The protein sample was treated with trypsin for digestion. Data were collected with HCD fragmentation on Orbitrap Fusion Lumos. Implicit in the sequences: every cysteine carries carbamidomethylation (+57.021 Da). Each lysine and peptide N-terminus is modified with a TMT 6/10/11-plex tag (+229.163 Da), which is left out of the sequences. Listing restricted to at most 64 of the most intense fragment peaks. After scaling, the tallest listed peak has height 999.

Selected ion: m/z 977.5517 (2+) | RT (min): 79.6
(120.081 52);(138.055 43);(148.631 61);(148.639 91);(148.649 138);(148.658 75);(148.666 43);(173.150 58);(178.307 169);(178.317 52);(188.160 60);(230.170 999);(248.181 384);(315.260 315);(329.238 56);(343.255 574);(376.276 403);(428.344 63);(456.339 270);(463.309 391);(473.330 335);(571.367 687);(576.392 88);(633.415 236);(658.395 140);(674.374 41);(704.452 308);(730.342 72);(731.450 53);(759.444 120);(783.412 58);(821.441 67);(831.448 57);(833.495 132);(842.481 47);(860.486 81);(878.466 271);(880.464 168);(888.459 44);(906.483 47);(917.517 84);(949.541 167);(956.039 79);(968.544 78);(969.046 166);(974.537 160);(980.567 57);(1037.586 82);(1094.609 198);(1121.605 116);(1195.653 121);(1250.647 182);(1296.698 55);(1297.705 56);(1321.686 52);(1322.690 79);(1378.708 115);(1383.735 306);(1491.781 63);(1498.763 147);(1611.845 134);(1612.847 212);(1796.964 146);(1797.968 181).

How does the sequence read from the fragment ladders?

For precursor m/z 977.5517 and charge 2+: neutral mass 1953.089 Da.

y ions: C-terminus first, starting mass water plus a proton (19.018):
y1 376.276: +357.258 = K(+229.16)
y2 463.309: +87.033 = S
y3 576.392: +113.083 = L/I
y4 633.415: +57.023 = G
y5 704.452: +71.037 = A
y6 833.495: +129.043 = E
y7 980.567: +147.072 = F
y8 1037.586: +57.019 = G
y9 1094.609: +57.023 = G
y10 1195.653: +101.044 = T
y11 1296.698: +101.045 = T
y12 1383.735: +87.037 = S
y13 1498.763: +115.028 = D
y14 1611.845: +113.082 = L/I
Step from the final y ion to the whole peptide (MH+): 342.25 = L/I with the terminal +229.16

From a start of one proton (1.007), the b ions read from the N-terminal end:
b1 343.255: +342.248 = L/I with the terminal +229.16
b2 456.339: +113.084 = L/I
b3 571.367: +115.028 = D
b4 658.395: +87.028 = S
b5 759.444: +101.049 = T
b6 860.486: +101.042 = T
b7 917.517: +57.031 = G
b8 974.537: +57.020 = G
b9 1121.605: +147.068 = F
b10 1250.647: +129.042 = E
b11 1321.686: +71.039 = A
b12 1378.708: +57.022 = G
b13 1491.781: +113.073 = L/I
Step from the last b ion to MH+ less water: 444.30 = a gap that may be K(+229.16) + S (this step gives no order)

Peptide match IIDSTTGGFEAGISK; calc. mass 1953.082 Da. The steps do not tell L from I, so the letters chosen there are not shown by the ladders.

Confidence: near certain
Fragment matches: imm(F) = 120.081; tag ion = 230.170; a1 = 315.260; b1 = 343.255; y1 = 376.276; a2 = 428.344; b2 = 456.339; y2 = 463.309; b3 = 571.367; y3 = 576.392; y4 = 633.415; b4 = 658.395; y5 = 704.452; a5 = 731.450; b5 = 759.444; y6 = 833.495; b6-H2O = 842.481; b6 = 860.486; b7 = 917.517; p-H2O^2+ = 968.544; p-H2O^2+ isotope = 969.046; b8 = 974.537; y7 = 980.567; y8 = 1037.586; y9 = 1094.609; b9 = 1121.605; y10 = 1195.653; b10 = 1250.647; y11 = 1296.698; y11 isotope = 1297.705; b11 = 1321.686; b11 isotope = 1322.690; b12 = 1378.708; y12 = 1383.735; b13 = 1491.781; y13 = 1498.763; y14 = 1611.845; y14 isotope = 1612.847